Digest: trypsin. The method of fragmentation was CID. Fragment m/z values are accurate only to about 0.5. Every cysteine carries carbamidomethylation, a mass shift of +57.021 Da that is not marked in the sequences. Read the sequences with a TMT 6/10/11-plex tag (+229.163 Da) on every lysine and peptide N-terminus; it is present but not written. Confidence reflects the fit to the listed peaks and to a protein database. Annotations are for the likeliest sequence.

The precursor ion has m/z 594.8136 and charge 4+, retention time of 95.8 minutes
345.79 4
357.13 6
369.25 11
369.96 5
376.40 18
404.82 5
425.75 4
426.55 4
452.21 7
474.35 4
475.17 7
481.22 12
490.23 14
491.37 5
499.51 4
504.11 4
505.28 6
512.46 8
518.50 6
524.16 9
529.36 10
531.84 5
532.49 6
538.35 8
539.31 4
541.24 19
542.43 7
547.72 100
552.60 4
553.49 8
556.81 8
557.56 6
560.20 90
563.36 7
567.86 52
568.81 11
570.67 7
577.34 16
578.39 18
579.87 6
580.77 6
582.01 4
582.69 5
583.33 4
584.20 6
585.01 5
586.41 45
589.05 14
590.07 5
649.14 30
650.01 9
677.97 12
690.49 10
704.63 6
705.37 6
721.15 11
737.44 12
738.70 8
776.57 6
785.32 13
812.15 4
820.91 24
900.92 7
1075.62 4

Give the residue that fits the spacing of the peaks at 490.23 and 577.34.
Peak-to-peak difference 87.11; matches serine (S), residue mass 87.03.

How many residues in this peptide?
It contains 17 residues.

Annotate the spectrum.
[(369.25, "b4++ or y4++"), (376.40, "y1"), (425.75, "b5++"), (490.23, "y2"), (491.37, "y2 isotope"), (512.46, "y7++"), (541.24, "y8++"), (556.81, "b7++"), (577.34, "y3"), (649.14, "b9++"), (690.49, "y11++"), (721.15, "b11++"), (737.44, "y4 or b4"), (785.32, "b12++"), (820.91, "y13++ or b13++")]

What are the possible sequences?
HQLEIFDALGSQACSNK [secure]

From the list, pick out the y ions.
y1, y2, y3, y7, y8 and y11.